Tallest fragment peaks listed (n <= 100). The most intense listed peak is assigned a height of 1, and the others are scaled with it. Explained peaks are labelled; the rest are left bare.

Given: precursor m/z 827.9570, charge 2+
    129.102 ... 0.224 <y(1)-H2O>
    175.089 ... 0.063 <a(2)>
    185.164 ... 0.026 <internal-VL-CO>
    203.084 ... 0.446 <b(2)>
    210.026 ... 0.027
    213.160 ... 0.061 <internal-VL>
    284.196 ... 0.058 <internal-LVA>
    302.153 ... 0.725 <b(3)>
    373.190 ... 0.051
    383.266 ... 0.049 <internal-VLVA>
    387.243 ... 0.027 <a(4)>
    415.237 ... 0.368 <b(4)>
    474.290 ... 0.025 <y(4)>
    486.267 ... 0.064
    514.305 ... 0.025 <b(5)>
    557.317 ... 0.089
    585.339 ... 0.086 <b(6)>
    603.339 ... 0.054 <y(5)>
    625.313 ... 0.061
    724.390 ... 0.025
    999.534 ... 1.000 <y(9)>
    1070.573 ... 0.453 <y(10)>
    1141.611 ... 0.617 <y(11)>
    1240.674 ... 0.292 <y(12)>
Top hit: AMVLVAAPEGIEVVEK
Assignment confidence: 0.99
Lower-ranked matches: -
Elemental formula: C74H127N17O23S | Cleavages seen: 8 of 15 | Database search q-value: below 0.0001 | Protein: Uracil phosphoribosyltransferase (upp, Q88PV2) | Protein's organism: Pseudomonas putida | Observed mass: 1653.899 Da

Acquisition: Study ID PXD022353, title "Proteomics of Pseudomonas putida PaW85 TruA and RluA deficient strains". Biological source: Pseudomonas putida KT2440. The sample: strain: PaW85 (KT2440 isogenic); material: whole cells; genotype: truA deletion; medium: M9 glucose + casamino acids; time: mid-log phase. Proteins were cut into peptides with trypsin. The experiment used LTQ Orbitrap XL as its mass spectrometer.